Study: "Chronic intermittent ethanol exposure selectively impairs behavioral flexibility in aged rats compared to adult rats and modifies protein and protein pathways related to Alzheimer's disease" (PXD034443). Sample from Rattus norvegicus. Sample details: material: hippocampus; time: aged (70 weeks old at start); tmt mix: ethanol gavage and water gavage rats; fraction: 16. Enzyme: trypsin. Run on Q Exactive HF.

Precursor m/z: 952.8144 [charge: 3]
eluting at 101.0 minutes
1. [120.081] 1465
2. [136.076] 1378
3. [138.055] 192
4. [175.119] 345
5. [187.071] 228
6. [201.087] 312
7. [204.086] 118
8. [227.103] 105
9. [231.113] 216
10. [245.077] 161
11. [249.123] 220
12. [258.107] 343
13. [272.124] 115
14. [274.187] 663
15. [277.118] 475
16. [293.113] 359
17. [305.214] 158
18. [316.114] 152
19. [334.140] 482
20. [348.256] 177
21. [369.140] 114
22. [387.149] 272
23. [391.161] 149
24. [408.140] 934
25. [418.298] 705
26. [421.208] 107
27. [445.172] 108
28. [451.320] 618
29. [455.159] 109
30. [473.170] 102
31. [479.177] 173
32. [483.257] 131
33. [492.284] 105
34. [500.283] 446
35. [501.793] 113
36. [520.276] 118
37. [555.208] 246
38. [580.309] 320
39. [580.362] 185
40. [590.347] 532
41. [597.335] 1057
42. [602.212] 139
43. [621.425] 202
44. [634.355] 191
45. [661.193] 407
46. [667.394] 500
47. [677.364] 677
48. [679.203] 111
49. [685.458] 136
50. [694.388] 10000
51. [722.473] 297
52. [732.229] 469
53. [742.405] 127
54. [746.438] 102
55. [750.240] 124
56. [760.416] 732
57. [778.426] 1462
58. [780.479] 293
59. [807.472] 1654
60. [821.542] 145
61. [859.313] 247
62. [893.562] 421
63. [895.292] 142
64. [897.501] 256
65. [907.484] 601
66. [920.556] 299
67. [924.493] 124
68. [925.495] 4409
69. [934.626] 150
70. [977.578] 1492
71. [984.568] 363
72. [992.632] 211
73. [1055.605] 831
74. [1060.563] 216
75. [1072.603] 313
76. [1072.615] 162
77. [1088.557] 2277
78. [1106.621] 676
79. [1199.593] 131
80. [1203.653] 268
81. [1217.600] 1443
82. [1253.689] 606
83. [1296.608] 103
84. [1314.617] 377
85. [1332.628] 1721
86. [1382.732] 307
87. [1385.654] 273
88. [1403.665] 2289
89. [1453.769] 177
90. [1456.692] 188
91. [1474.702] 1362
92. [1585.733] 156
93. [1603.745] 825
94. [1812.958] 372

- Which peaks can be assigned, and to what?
  175.119: y(1); 274.187: y(2); 500.283: y(4); 597.335: y(5); 694.388: y(6); 807.472: y(7); 920.556: y(8); 977.578: y(9); 1106.621: y(10); 1253.689: y(11); 1382.732: y(12); 1453.769: y(13); 418.298: b(1); 590.347: b(3); 778.426: b(5); 925.495: b(6); 1088.557: b(7); 1217.600: b(8); 1332.628: b(9); 1403.665: b(10); 1474.702: b(11); 1603.745: b(12); 483.257: y(4)-NH3; 580.309: y(5)-NH3; 677.364: y(6)-NH3; 760.416: b(5)-H2O; 907.484: b(6)-H2O; 1199.593: b(8)-H2O; 1314.617: b(9)-H2O; 1385.654: b(10)-H2O; 1456.692: b(11)-H2O; 1585.733: b(12)-H2O; 897.501: a(6); 1060.563: a(7); 187.071: internal-DA; 201.087: internal-AE; 227.103: internal-PE; 231.113: internal-TF-H2O; 245.077: internal-ED; 249.123: internal-TF; 258.107: internal-DAA; 272.124: internal-AAE; 277.118: internal-EF; 293.113: internal-YE; 316.114: internal-EDA; 334.140: internal-FEG; 387.149: internal-EDAA; 408.140: internal-YED; 421.208: internal-PPPE; 479.177: internal-YEDA; 520.276: internal-PPPEV; 555.208: internal-FYED; 120.081: immonium F; 136.076: immonium Y; 305.214: intact tag

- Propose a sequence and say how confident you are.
  1. (+304.21)-IGDSTFYEDAAEFEGLLPPPEVR	0.99

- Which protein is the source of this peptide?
  Sulfate anion transporter 1 (Slc26a1, P45380), residues 520 to 542.